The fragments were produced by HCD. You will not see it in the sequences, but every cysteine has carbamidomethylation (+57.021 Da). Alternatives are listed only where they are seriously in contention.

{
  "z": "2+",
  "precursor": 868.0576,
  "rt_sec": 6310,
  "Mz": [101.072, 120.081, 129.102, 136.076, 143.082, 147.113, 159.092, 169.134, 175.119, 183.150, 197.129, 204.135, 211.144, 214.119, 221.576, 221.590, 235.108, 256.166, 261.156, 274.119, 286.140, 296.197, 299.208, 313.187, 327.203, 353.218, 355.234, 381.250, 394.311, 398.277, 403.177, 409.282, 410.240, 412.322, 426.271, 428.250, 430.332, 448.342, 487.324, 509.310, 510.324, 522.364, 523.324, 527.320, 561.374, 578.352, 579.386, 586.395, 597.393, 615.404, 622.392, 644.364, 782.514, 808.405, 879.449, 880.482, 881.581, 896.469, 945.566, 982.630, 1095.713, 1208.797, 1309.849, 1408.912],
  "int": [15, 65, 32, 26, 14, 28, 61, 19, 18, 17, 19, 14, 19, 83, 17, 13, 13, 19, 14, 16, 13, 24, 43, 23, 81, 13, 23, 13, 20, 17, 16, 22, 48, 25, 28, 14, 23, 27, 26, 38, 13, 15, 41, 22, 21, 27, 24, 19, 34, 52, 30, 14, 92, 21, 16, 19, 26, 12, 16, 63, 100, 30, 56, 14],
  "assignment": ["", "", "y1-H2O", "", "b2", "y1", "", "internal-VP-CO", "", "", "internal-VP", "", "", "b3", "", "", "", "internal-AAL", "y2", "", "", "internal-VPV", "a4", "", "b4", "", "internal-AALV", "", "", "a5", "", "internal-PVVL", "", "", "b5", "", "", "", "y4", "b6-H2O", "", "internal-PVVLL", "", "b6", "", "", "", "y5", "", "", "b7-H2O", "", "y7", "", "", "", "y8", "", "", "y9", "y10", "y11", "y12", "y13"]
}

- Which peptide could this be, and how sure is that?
  AAALVTIITVPVVLLNK
Confidence in the match: very strong

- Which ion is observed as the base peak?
  The identity of the m/z 1095.713 peak is y10: the last 10 residues (ITVPVVLLNK), charge 1+.